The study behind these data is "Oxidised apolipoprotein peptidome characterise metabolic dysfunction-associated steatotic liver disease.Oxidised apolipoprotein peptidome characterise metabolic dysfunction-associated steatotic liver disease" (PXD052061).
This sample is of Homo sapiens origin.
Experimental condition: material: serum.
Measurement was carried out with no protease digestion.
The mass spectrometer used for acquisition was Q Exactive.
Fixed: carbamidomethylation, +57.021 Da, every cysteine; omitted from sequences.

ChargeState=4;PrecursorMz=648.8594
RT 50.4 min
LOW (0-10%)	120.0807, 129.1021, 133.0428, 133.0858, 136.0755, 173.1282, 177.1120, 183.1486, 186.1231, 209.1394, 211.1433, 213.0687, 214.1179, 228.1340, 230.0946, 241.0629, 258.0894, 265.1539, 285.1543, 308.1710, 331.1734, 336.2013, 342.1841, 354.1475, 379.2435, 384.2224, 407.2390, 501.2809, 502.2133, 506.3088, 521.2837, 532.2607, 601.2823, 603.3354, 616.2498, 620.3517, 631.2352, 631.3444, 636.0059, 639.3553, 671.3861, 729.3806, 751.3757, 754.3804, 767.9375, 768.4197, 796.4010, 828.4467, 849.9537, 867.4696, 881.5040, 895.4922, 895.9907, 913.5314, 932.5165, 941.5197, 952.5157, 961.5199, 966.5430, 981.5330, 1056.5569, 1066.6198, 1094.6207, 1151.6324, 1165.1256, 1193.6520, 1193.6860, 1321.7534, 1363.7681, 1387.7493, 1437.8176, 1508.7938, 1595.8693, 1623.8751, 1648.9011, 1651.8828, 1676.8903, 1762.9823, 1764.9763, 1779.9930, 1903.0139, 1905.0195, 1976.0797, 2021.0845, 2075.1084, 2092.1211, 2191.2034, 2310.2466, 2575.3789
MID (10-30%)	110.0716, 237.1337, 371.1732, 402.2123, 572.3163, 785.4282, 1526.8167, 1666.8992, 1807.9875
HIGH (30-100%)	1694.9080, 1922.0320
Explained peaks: immonium H = 110.0716; immonium F = 120.0807; a1 = 133.0428; int PL-CO = 183.1486; int NV-CO = 186.1231; int VH-CO = 209.1394; int PL = 211.1433; int NV = 214.1179; int IN = 228.1340; a2 = 230.0946; int VH = 237.1337; b2 = 258.0894; y2 = 265.1539; int NVA = 285.1543; int AVH = 308.1710; y6++ = 336.2013; int PLM = 342.1841; b3 = 371.1732; int NVAV = 384.2224; y3 = 402.2123; int VAVH = 407.2390; y4 = 501.2809; b4 = 502.2133; y5 = 572.3163; b5 = 601.2823; b17+++ = 603.3354; y6 = 671.3861; b6 = 729.3806; y7 = 785.4282; b7 = 828.4467; b17-H2O++ = 895.4922; b17-NH3++ = 895.9907; a8 = 913.5314; y18++ = 932.5165; b8 = 941.5197; y9-NH3 = 952.5157; b18++ = 961.5199; b9 = 1056.5569; b14-H2O = 1508.7938; b14 = 1526.8167; a15 = 1595.8693; b15 = 1623.8751; y16 = 1651.8828; a16 = 1666.8992; b16-H2O = 1676.8903; b16 = 1694.9080; y17 = 1764.9763; a17 = 1779.9930; b17 = 1807.9875; b18-NH3 = 1905.0195; b18 = 1922.0320; b19 = 2021.0845; b20-NH3 = 2075.1084; b20 = 2092.1211; b21 = 2191.2034; b22-H2O = 2310.2466
Putative peptide: CPLMVKVLDAVRGSPAINVAVHVF, 0.99
Formula: C117H194N32O30S2 | Calculated monoisotopic mass: 2591.4080 Da | Mass error: +0.2 ppm | Matched intensity: 81% | Bond coverage: 17 of 23 | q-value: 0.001 | Protein's organism: Homo sapiens | Residues the ladder does not order: C1-P2, A10-S14, V23-F24